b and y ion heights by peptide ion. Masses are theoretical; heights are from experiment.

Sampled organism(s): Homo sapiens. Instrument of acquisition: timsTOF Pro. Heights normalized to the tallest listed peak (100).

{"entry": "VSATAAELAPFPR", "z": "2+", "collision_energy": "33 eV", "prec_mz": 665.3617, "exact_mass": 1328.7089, "productMz": [587.3300, 630.3093, 1230.6477, 359.1925, 743.3934, 516.2929, 700.4141, 971.5309, 1072.5786, 814.4305, 829.4567, 900.4938], "RelativeIntensity": [100, 80, 80, 76, 58, 53, 47, 43, 43, 30, 30, 21], "assignment": ["y(5)", "b(7)", "y(12)", "b(4)", "b(8)", "y(4)", "y(6)", "y(9)", "y(10)", "b(9)", "y(7)", "y(8)"]}

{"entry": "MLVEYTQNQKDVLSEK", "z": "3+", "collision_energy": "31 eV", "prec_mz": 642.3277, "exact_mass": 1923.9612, "productMz": [840.9256, 594.8146, 245.1318, 530.7853, 818.4618, 1188.6219, 791.3914, 645.3384, 726.8701, 1107.5139, 276.1554, 363.1874, 476.2715, 897.4677, 1060.5634, 690.3668, 575.3399, 344.2002, 946.5204, 865.4124], "RelativeIntensity": [100, 76, 73, 58, 49, 48, 47, 46, 44, 43, 36, 36, 28, 28, 28, 27, 24, 19, 19, 10], "assignment": ["y(14)(2+)", "y(10)(2+)", "b(2)", "y(9)(2+)", "y(7)", "y(10)", "y(13)(2+)", "y(11)(2+)", "y(12)(2+)", "b(9)", "y(2)", "y(3)", "y(4)", "y(15)(2+)", "y(9)", "y(6)", "y(5)", "b(3)", "y(8)", "b(7)"]}

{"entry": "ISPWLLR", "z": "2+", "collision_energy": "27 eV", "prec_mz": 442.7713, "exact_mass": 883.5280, "productMz": [587.3664, 684.4191, 401.2871, 771.4512, 288.2030, 484.2554, 597.3395, 201.1234], "RelativeIntensity": [100, 86, 53, 18, 7, 7, 5, 4], "assignment": ["y(4)", "y(5)", "y(3)", "y(6)", "y(2)", "b(4)", "b(5)", "b(2)"]}

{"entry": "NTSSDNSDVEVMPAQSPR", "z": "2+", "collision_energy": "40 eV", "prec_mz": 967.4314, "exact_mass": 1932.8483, "productMz": [303.1299, 885.4611, 1014.5037, 1113.5721, 786.3927], "RelativeIntensity": [100, 70, 31, 21, 11], "assignment": ["b(3)", "y(8)", "y(9)", "y(10)", "y(7)"]}

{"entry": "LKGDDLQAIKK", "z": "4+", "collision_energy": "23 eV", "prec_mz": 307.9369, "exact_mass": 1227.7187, "productMz": [275.2078, 299.2078, 459.3289, 529.2617, 587.3875, 642.3457], "RelativeIntensity": [100, 64, 62, 54, 44, 35], "assignment": ["y(2)", "b(3)", "y(4)", "b(5)", "y(5)", "b(6)"]}

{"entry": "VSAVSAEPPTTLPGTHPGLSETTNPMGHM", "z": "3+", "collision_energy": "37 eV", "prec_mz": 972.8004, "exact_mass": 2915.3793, "productMz": [644.3250, 1137.0381, 515.2824, 938.9377, 357.2133, 882.3956, 1201.5594, 258.1448, 1237.0780, 287.1172, 444.2453, 1280.5940, 1371.6031, 989.4615, 509.2101, 344.1387, 475.1792, 1039.9854, 1088.5117, 741.3777, 939.4782, 888.3702, 686.3052, 1274.5504, 686.2749, 1040.5259, 1104.4448, 1153.6100, 787.3226, 1217.5289, 572.2319], "RelativeIntensity": [100, 78, 43, 41, 27, 23, 23, 22, 19, 18, 18, 17, 17, 16, 16, 15, 13, 13, 13, 12, 12, 12, 11, 11, 10, 10, 9, 9, 9, 8, 7], "assignment": ["b(7)", "y(22)(2+)", "b(6)", "y(18)(2+)", "b(4)", "y(17)(2+)", "y(23)(2+)", "b(3)", "y(24)(2+)", "y(2)", "b(5)", "y(25)(2+)", "y(13)", "y(19)(2+)", "y(9)(2+)", "y(3)", "y(4)", "y(20)(2+)", "y(21)(2+)", "b(8)", "b(10)", "y(8)", "y(13)(2+)", "y(12)", "y(6)", "b(11)", "y(10)", "b(12)", "y(7)", "y(11)", "y(5)"]}

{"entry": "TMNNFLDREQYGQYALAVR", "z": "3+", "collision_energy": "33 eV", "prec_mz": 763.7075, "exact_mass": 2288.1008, "productMz": [529.3456, 345.2245, 410.7374, 692.4090, 914.9706, 346.7081, 971.9921, 877.4890, 439.2481, 841.4365, 520.7798, 458.3085, 799.3568, 784.8944, 1040.5524, 625.2852, 706.8168, 721.3338, 608.2497, 916.4070, 1029.0135, 584.8091, 820.4676, 735.3275, 972.9491, 1094.5338, 836.3607, 233.0954, 561.2559, 880.8885, 727.3810, 992.4619, 347.1384, 1249.5630, 461.1813, 1121.5044], "RelativeIntensity": [100, 61, 55, 51, 44, 40, 39, 39, 36, 35, 33, 31, 31, 30, 30, 29, 27, 25, 25, 24, 23, 23, 22, 20, 19, 19, 18, 18, 17, 17, 14, 13, 13, 13, 12, 3], "assignment": ["y(5)", "y(3)", "y(7)(2+)", "y(6)", "y(15)(2+)", "y(6)(2+)", "y(16)(2+)", "y(8)", "y(8)(2+)", "y(14)(2+)", "y(9)(2+)", "y(4)", "b(13)(2+)", "y(13)(2+)", "y(9)", "b(10)(2+)", "b(11)(2+)", "b(6)", "b(5)", "b(15)(2+)", "y(17)(2+)", "y(10)(2+)", "y(7)", "b(12)(2+)", "b(16)(2+)", "y(18)(2+)", "b(7)", "b(2)", "b(9)(2+)", "b(14)(2+)", "y(12)(2+)", "b(8)", "b(3)", "b(10)", "b(4)", "b(9)"]}

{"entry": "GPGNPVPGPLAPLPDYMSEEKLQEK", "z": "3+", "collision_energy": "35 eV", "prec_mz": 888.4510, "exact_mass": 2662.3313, "productMz": [889.4375, 748.8505, 1071.5430, 522.2671, 853.9189, 642.8107, 957.5153, 1023.0166, 1609.7778, 326.1459, 423.1987, 1496.6937, 676.3413, 404.2140, 990.5102, 517.2980, 1284.6140, 619.3198, 945.9795, 1169.6036], "RelativeIntensity": [100, 49, 49, 49, 40, 38, 32, 31, 29, 28, 26, 26, 22, 21, 19, 18, 18, 12, 4, 4], "assignment": ["y(15)(2+)", "y(12)(2+)", "y(19)(2+)", "b(6)", "y(14)(2+)", "y(10)(2+)", "b(11)", "y(18)(2+)", "y(13)", "b(4)", "b(5)", "y(12)", "b(8)", "y(3)", "y(8)", "y(4)", "y(10)", "b(7)", "y(16)(2+)", "y(21)(2+)"]}

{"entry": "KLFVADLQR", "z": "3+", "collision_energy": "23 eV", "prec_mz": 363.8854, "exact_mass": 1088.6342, "productMz": [416.2616, 389.2547, 531.2885, 488.3231, 602.3256, 303.1775], "RelativeIntensity": [100, 96, 84, 80, 53, 43], "assignment": ["y(3)", "b(3)", "y(4)", "b(4)", "y(5)", "y(2)"]}

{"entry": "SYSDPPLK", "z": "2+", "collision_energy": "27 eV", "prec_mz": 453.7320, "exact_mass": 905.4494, "productMz": [454.3024, 357.2496, 569.3293, 251.1026, 656.3614, 819.4247], "RelativeIntensity": [100, 50, 34, 25, 23, 18], "assignment": ["y(4)", "y(3)", "y(5)", "b(2)", "y(6)", "y(7)"]}

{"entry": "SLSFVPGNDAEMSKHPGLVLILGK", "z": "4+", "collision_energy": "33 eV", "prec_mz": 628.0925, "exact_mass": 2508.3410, "productMz": [523.8397, 288.1554, 455.3102, 631.4032, 642.4549, 435.2238, 430.3024, 796.9633, 909.6132, 317.2183, 940.0089, 543.3865, 534.2922, 696.9234, 854.4767, 755.5389, 988.5353], "RelativeIntensity": [100, 99, 95, 89, 89, 87, 69, 68, 66, 63, 62, 59, 54, 48, 23, 17, 11], "assignment": ["y(10)(2+)", "b(3)", "y(9)(2+)", "y(12)(2+)", "y(6)", "b(4)", "y(4)", "y(15)(2+)", "y(9)", "y(3)", "y(18)(2+)", "y(5)", "b(5)", "y(13)(2+)", "y(16)(2+)", "y(7)", "y(19)(2+)"]}